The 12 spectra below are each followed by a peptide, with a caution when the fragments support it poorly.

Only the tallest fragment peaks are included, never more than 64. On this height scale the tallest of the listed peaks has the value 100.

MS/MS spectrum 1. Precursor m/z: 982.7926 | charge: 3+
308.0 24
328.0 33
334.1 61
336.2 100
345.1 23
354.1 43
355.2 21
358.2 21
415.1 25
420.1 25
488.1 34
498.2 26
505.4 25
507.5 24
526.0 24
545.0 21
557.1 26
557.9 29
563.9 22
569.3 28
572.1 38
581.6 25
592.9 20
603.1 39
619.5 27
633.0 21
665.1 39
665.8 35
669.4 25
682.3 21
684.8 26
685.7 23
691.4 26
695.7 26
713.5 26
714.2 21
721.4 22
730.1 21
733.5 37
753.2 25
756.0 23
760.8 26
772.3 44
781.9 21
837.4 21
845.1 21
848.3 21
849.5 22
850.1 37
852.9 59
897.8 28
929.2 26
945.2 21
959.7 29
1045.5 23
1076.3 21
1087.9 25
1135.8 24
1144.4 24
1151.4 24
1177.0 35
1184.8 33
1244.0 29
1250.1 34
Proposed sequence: unidentified

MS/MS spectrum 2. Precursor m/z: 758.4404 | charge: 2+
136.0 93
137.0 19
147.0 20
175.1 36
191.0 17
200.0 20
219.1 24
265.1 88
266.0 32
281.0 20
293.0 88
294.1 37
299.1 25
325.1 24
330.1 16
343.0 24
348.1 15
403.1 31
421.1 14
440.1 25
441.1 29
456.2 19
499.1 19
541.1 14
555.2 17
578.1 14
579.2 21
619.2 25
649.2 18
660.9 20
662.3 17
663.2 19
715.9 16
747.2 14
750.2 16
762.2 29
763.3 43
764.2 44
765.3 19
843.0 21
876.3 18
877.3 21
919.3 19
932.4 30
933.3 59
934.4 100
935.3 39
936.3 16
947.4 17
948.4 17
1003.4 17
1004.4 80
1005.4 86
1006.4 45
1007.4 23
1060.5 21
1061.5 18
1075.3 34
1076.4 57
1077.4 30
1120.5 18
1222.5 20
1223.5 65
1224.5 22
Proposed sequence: LTQILSQISSQGIK
Confidence in the match: low
Assigned peaks:
ion	m/z
y3-18	299.1
y6	619.2
b3-18	325.1
b3	343.0
y10	1060.5
y1	147.0
b4	456.2
y10+i	1061.5
y9	947.4

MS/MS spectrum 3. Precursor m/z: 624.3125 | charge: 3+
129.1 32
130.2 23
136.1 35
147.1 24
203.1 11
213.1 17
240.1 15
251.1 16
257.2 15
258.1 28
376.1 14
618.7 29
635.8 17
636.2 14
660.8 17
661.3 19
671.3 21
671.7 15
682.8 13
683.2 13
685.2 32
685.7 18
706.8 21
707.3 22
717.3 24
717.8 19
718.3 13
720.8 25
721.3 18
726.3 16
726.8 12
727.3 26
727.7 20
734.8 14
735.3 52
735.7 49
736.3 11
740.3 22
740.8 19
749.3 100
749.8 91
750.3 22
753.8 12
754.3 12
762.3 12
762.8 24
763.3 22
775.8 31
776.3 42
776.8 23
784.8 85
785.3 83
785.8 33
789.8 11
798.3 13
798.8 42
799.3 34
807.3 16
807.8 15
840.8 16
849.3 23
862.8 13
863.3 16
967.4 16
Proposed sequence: no reliable match

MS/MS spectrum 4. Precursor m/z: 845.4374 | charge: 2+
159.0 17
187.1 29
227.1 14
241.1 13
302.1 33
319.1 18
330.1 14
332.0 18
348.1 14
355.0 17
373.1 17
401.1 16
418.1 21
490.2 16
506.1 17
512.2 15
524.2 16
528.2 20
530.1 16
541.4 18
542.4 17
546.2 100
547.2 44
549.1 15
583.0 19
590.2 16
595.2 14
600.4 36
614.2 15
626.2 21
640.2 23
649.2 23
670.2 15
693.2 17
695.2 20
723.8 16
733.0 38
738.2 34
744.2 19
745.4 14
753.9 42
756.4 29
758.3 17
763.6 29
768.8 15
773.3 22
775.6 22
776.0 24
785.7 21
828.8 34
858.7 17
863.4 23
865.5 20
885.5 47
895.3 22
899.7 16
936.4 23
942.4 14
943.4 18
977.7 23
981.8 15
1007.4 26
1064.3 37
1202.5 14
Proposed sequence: SVDVISFGEPLPGTSGK
Confidence in the match: low
Assigned peaks:
ion	m/z
y6	546.2
y9	885.5
y6+i	547.2
b3	302.1
b2	187.1
y8	756.4
y6-18	528.2
a2	159.0
a4	373.1
b4	401.1
y10	942.4

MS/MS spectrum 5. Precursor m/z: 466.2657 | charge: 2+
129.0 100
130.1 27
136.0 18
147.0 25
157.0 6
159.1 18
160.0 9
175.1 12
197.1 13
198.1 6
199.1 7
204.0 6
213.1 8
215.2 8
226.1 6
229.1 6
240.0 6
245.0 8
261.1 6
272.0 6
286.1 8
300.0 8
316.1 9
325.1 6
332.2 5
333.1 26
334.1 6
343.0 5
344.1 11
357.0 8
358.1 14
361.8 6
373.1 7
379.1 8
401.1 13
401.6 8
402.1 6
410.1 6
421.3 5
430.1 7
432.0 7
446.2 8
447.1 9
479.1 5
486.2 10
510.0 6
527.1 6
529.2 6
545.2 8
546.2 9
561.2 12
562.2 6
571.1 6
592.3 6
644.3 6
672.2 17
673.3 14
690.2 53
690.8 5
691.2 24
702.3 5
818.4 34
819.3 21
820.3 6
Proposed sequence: IKEDLWK
Confidence in the match: high
Molecular formula: C44H70N10O12; Share of listed intensity explained: 44%; Source protein: S-adenosylmethionine synthase (metK, Q10VU5)
Assigned peaks:
ion	m/z
y1-18	129.0
y5	690.2
y6	818.4
y2	333.1
y1	147.0
y6+i	819.3
imm(W)	159.1
y5-18	672.2
y4	561.2
b4	486.2
y2-17	316.1
y3	446.2

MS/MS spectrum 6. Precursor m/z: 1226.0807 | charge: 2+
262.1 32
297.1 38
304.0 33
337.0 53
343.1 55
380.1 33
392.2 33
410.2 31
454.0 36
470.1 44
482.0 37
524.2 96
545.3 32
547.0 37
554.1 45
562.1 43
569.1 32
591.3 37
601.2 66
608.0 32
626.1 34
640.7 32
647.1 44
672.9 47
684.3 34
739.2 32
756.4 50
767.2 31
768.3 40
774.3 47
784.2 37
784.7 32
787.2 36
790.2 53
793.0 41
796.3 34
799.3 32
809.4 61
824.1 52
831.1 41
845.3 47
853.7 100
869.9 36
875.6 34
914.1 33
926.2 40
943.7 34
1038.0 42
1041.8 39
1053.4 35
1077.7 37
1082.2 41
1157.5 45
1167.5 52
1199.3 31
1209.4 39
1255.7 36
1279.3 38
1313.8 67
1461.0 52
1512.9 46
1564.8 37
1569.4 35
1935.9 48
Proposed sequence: none found

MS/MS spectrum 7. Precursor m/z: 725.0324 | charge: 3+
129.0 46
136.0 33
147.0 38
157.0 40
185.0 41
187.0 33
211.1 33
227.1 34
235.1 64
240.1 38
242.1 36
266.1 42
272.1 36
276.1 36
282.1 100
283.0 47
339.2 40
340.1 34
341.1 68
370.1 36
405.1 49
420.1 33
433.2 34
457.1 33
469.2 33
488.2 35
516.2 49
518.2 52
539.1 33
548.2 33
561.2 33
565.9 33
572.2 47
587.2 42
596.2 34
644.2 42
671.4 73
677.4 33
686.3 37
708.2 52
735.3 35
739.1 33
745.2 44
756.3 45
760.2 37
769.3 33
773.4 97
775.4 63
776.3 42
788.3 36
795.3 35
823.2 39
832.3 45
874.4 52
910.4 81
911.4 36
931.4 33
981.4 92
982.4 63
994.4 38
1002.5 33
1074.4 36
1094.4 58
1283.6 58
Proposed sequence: FQEQVQMPANNLSVVFHKG
Confidence in the match: high
Molecular formula: C97H149N27O28S; Share of listed intensity explained: 16%; Source protein: SAM-dependent methyltransferase (Tery_4757, Q10VL3)
Assigned peaks:
ion	m/z
y7	773.4
y3	341.1
b3	405.1
y5 or b10^2	587.2
b11^2	644.2
y6	686.3
b6	760.2
b2	276.1
y4	488.2

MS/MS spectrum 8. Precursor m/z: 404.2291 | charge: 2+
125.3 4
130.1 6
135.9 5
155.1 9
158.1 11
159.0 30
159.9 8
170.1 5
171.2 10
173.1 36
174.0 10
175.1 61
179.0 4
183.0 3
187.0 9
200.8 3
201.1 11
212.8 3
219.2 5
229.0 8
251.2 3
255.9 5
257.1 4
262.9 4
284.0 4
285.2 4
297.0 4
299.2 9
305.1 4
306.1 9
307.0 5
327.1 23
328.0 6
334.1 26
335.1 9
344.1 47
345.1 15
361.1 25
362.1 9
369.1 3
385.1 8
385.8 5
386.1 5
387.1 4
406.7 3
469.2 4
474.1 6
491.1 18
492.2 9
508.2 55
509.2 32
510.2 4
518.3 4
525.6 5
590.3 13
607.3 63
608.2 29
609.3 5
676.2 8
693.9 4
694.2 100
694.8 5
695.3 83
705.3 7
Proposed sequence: no confident match

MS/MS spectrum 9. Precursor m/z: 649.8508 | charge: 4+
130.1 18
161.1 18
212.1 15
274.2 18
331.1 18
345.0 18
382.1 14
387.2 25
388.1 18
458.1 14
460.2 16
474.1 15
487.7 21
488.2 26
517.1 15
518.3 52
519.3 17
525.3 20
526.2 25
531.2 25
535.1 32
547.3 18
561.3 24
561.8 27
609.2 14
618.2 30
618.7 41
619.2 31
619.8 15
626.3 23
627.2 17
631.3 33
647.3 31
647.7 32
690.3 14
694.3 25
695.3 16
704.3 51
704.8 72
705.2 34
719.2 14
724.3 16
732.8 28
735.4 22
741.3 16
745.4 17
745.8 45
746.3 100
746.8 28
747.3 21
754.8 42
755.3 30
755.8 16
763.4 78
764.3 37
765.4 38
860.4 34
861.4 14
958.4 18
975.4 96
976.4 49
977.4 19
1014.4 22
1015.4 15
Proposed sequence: not identified

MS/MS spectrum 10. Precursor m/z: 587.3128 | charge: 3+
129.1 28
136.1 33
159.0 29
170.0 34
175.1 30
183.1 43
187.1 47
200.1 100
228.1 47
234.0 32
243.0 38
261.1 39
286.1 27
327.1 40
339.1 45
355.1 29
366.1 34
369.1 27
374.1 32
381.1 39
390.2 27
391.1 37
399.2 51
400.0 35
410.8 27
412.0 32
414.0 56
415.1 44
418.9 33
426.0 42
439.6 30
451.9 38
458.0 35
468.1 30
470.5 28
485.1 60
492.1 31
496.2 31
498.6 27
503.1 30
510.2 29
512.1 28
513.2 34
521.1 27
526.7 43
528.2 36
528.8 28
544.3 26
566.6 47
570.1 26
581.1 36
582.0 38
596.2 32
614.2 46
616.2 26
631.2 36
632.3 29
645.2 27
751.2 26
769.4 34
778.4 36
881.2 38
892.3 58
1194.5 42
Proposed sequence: not identified

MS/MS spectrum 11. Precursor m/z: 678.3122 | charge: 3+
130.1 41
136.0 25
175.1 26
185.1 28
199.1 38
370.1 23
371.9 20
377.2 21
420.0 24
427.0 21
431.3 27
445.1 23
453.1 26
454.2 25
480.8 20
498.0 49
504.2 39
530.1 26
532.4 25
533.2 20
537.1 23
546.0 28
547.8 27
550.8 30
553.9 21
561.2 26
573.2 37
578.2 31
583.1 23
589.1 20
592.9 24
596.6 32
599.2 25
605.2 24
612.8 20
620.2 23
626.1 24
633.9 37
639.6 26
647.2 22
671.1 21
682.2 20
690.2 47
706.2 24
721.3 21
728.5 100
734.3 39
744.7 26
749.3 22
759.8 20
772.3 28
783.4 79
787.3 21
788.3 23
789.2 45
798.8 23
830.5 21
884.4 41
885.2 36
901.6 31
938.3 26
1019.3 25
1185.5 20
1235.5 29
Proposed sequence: no confident match

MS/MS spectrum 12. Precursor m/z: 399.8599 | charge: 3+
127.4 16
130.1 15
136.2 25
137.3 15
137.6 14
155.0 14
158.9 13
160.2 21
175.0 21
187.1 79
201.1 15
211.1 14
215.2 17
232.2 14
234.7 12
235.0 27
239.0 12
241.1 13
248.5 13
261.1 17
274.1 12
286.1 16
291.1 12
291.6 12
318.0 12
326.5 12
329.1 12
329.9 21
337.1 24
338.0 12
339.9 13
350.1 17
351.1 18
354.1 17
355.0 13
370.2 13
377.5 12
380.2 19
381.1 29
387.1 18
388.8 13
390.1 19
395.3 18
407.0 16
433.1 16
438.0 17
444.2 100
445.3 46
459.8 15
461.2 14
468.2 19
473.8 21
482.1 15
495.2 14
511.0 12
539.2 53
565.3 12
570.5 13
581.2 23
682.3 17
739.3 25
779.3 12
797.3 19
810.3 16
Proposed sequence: DVWDTHPTAR
Confidence in the match: high
Molecular formula: C52H76N16O17; Share of listed intensity explained: 23%; Source protein: Sugar transferase (Tery_2521, Q111U7)
Assigned peaks:
ion	m/z
y4	444.2
a2	187.1
y5	581.2
y1	175.0
y7	797.3
y6	682.3
y5^2	291.1
b6^2	377.5

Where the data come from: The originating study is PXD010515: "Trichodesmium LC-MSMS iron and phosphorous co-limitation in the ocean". The sample was prepared from Trichodesmium erythraeum IMS101. Recorded for this sample: strain: IMS101. enzyme=trypsin. Data were collected on Orbitrap Fusion. Fragment tolerance: 0.5 m/z.